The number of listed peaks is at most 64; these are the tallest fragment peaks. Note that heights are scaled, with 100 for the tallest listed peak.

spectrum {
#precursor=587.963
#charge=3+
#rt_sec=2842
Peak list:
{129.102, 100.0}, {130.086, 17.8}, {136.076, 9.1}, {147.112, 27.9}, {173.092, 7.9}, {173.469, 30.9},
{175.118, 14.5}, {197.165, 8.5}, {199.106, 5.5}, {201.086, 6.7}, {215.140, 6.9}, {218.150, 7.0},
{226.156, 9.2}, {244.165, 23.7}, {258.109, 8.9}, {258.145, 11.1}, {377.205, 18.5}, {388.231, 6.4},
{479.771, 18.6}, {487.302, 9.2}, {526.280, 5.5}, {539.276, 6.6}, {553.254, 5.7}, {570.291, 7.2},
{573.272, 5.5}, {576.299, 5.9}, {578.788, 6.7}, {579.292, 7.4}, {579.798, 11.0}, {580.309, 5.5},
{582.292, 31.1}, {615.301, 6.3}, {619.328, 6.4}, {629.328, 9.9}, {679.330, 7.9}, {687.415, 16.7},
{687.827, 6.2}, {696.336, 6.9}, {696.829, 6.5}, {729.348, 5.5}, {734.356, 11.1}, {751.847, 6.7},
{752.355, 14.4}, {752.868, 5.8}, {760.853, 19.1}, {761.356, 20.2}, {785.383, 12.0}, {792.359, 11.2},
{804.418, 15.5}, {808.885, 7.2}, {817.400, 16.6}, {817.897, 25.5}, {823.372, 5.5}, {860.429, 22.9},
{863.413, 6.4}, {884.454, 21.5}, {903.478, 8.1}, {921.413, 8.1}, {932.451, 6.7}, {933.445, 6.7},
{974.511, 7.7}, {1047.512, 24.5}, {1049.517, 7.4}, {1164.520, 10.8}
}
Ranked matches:
1. KIEQVDK[+58.0055]EDEITEK (moderate)
Neutral mass: 1760.867 Da
Explained peaks: 129.102 is y1-H2O+; 582.292 is precursor-NH3+++; 147.112 is y1+; 817.897 is y13++ isotope; 761.356 is y12++ isotope; 760.853 is y12++; 377.205 is y3+; 130.086 is y1-NH3+; 817.400 is y13++; 734.356 is y6+; 258.145 is y2-H2O+; 1164.520 is y9+; 1049.517 is y8+; 808.885 is y13-NH3++; 696.336 is y11++; 751.847 is y12-H2O++; 619.328 is y5+; 863.413 is y7+; 687.827 is y11-NH3++

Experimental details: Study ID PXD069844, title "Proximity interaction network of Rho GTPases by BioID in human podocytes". In terms of species, the sample is from Homo sapiens. BioID proximity labelling in immortalized human podocytes with BirA-tagged RhoA, Rac1 and Cdc42 baits. Baits cover wild-type, nucleotide-free and constitutively active forms to map interactors of each nucleotide state. Recorded for this sample: material: immortalized podocytes, streptavidin pulldown; treatment: BioID bait Cdc42; genotype: wild type. Enzymatic digestion was performed using trypsin. Instrument used: Orbitrap Fusion.